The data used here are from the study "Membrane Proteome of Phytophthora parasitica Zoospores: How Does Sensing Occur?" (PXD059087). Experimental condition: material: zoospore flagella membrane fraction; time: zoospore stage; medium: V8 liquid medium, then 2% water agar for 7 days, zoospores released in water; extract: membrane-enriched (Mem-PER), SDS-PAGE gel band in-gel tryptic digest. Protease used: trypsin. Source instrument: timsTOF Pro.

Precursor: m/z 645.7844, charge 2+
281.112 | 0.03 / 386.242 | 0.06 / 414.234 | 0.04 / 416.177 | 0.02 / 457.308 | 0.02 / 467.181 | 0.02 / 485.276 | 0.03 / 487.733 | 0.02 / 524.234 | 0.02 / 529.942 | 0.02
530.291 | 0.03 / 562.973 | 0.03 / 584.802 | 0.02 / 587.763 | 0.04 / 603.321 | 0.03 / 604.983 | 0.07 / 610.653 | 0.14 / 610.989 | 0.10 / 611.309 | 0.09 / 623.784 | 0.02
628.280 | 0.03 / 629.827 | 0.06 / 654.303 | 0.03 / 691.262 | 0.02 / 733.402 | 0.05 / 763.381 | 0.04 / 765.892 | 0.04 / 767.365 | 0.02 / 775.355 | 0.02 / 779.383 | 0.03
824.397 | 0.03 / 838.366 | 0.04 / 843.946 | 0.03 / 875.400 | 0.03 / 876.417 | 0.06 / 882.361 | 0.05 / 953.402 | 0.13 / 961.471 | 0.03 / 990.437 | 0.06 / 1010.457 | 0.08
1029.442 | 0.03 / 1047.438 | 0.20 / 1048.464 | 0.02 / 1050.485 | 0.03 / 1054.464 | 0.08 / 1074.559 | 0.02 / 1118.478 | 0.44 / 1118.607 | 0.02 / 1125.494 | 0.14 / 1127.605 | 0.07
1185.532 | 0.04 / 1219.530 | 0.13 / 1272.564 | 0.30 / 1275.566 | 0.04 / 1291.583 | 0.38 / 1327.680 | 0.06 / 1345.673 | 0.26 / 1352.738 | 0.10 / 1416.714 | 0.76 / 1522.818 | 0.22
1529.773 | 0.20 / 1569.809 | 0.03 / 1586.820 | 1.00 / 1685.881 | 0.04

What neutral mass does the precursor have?
Computed: 1289.554 Da. Method: (m/z − 1.00728) × 2.

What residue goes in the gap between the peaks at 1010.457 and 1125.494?
It works out to 115.037, which fits aspartate (D) (residue mass 115.027).

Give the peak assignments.
y2 at 281.112 | y4 at 467.181 | y8 at 875.400 | y10 at 1047.438 | y11 at 1118.478 | y12 at 1219.530 | b5 at 416.177 | b8 at 767.365 | b9 at 824.397 | b11 at 1010.457 | b12 at 1125.494 | y10-H2O at 1029.442

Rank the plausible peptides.
ATAGDTHLGGEDF
Certainty: confident

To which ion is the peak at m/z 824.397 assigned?
For m/z 824.397, the assignment is b9: the first 9 residues (ATAGDTHLG), charge 1+.

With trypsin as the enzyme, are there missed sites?
No missed sites.